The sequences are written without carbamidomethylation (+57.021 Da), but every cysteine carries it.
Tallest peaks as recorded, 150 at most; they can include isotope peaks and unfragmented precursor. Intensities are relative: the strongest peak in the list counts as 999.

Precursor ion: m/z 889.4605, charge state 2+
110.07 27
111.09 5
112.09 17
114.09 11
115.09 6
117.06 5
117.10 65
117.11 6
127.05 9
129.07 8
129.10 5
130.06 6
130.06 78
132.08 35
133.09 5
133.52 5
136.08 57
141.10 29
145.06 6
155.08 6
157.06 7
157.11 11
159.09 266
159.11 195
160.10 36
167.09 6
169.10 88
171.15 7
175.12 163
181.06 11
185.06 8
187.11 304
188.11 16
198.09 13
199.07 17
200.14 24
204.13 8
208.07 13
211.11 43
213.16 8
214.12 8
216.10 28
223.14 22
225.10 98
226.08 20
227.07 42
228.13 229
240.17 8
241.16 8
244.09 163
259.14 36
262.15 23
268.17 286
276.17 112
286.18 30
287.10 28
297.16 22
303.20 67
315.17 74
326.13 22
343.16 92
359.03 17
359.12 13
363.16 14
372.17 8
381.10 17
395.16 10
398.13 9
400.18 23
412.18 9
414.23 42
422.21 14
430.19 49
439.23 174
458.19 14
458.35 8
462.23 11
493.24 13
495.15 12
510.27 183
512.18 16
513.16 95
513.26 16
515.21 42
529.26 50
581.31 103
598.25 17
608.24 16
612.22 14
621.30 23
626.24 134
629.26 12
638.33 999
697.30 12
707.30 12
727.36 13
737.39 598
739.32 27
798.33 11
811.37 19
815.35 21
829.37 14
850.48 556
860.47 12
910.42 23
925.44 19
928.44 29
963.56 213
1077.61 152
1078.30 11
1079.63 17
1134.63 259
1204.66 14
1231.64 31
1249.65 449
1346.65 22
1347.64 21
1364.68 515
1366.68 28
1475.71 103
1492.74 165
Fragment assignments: y1 +R = 175.12 | y2 +T = 276.17 | y3 +Y = 439.23 | y4 +A = 510.27 | y5 +A = 581.31 | y6 +G = 638.33 | y7 +V = 737.39 | y8 +L = 850.48 | y9 +L = 963.56 | y10 +N = 1077.61 | y11 +G = 1134.63 | y12 +N[Deamidated] = 1249.65 | y13 +D = 1364.68 | y14 +Q = 1492.74 | b2 +VS = 187.11 | b3 +V = 286.18 | b4 +Q = 414.23 | b5 +D = 529.26 | b8 +N[Deamidated]GN = 815.35 | b9 +L = 928.44 | y1-H2O = 157.11 | y2-NH3 = 259.14 | y3-NH3 = 422.21 | y4-NH3 = 493.24 | y6-NH3 = 621.30 | y12-H2O = 1231.64 | y13-H2O = 1346.65 | y14-NH3 = 1475.71 | b2-H2O = 169.10 | b3-H2O = 268.17 | b8-NH3 = 798.33 | b9-H2O = 910.42 | a2 = 159.11 | int(GA) = 129.07 | int(VQ-CO) = 200.14 | int(LV) = 213.16 | int(QD-CO) = 216.10 | int(VQ) = 228.13 | int(QD) = 244.09 | int(N[Deamidated]GN) = 287.10 | int(SVQ-H2O) = 297.16 | int(SVQ) = 315.17 | int(VQD) = 343.16 | int(QDN[Deamidated]) = 359.12 | int(GAAY) = 363.16 | int(N[Deamidated]GNL) = 400.18 | int(SVQD) = 430.19 | int(VQDN[Deamidated]) = 458.19 | immonium R-NH3 = 112.09 | immonium Y = 136.08 | b2 M+1 = 188.11
Interpretation: VSVQDN[Deamidated]GNLLVGAAYTR
Reliability: firm, 99%
Also possible: none
Mods: deamidation on N6; Monoisotopic mass: 1776.9006 Da; Error: +3.3 ppm; Intensity explained: 80%; Taxon: Synechococcus elongatus; Order not fixed by the main ion series: V1-S2

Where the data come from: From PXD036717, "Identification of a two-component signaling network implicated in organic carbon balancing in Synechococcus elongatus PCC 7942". Species of origin: Synechococcus elongatus PCC 7942 = FACHB-805. Sample conditions: strain: PCC 7942; material: cells; genotype: sucrose export strain (CscB-SPS); extract: streptavidin-enriched biotinylated proteins; comparison: CikB-APEX2 bait versus parent strain without fusion. The proteins underwent trypsin digestion. Recorded on Q Exactive. Fragments with a clear isotope pattern were recalculated as singly charged ions.